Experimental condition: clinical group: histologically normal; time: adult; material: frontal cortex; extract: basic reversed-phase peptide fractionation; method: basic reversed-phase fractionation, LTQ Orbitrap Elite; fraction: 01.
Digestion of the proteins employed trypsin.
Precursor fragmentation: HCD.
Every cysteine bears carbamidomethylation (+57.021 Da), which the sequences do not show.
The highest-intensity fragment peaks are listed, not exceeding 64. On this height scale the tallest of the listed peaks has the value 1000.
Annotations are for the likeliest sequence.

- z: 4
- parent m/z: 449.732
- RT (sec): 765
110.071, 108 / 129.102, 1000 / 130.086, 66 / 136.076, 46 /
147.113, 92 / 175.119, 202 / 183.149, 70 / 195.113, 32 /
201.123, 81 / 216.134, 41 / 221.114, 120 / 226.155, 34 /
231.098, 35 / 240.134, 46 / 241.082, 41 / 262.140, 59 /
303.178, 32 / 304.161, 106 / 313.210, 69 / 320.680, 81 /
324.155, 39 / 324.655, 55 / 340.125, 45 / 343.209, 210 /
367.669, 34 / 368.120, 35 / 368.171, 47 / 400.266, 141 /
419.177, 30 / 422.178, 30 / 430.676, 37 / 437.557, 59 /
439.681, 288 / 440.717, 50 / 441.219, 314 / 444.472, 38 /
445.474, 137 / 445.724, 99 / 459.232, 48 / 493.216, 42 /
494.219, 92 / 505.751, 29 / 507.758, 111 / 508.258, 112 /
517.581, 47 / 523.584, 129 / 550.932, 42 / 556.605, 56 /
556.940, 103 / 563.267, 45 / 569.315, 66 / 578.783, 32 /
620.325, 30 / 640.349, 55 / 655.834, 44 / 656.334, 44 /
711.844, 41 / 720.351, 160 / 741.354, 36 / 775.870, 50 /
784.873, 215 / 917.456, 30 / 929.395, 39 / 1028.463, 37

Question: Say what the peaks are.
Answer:
175.119,y1 +R
304.161,y2 +E
441.219,y3 +H
221.114,y3 2+
569.315,y4 +K
640.349,y5 +A
320.680,y5 2+
655.834,y10 2+
437.557,y10 3+
720.351,y11 2+ +E
784.873,y12 2+ +E
523.584,y12 3+
556.605,y13 3+ +V
578.783,b9 2+
440.717,y7-NH3 2+
711.844,y11-NH3 2+
775.870,y12-H2O 2+
505.751,b8-NH3 2+
445.474,parent-NH3 4+
110.071,imm. H
445.724,parent-NH3 4+ isotope
556.940,y13 3+ isotope
656.334,y10 2+ isotope

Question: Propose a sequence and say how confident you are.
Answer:
1) KVEEQREQEAKHER [99%]

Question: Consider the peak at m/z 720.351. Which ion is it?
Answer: m/z 720.351, ion y11 2+, the last 11 residues (EQREQEAKHER), charge 2+.

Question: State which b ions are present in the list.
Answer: b9.